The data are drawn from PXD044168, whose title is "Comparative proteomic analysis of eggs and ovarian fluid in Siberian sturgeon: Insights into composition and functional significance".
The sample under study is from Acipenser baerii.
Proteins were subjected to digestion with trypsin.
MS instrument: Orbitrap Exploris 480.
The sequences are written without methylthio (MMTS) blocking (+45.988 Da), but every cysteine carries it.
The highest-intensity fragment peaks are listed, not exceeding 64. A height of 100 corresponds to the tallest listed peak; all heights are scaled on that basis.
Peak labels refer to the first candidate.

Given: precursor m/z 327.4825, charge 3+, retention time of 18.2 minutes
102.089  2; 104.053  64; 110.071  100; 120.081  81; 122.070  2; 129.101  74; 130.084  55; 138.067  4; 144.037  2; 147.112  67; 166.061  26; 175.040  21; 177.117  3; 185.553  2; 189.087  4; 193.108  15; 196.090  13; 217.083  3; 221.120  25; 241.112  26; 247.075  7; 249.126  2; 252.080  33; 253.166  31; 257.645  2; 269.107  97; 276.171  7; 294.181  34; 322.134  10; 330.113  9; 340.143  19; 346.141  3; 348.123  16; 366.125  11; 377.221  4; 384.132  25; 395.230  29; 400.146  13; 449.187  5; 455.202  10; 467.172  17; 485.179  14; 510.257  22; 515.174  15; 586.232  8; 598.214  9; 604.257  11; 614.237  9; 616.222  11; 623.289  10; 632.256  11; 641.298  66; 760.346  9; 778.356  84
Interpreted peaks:
147.112	y1 +K
294.181	y2 +F
395.230	y3 +T
510.257	y4 +D
641.298	y5 +M
778.356	y6 +H
455.202	y7^2+ +M
340.143	b3 +AMH
129.101	y1-18
130.084	y1-17
276.171	y2-18
377.221	y3-18
623.289	y5-18
760.346	y6-18
322.134	b3-18
189.087	internal-DT-28
217.083	internal-DT
241.112	internal-MH-28
247.075	internal-MD
269.107	internal-MH
330.113	internal-MDT-18
348.123	internal-MDT
384.132	internal-HMD
400.146	internal-MHM
485.179	internal-HMDT
515.174	internal-MHMD
104.053	imm(M)
110.071	imm(H)
120.081	imm(F)
Best candidate: AMHMDTFK
Assignment confidence: 0.99
Next best: -
Modified residues: none
Calculated mass: 979.4256 Da
Precursor mass error: +0.1 ppm
Intensity explained: 78%
Bonds covered: 7 of 7
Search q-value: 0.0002
Neutral mass: 979.426 Da
Residues whose order the peaks leave open: none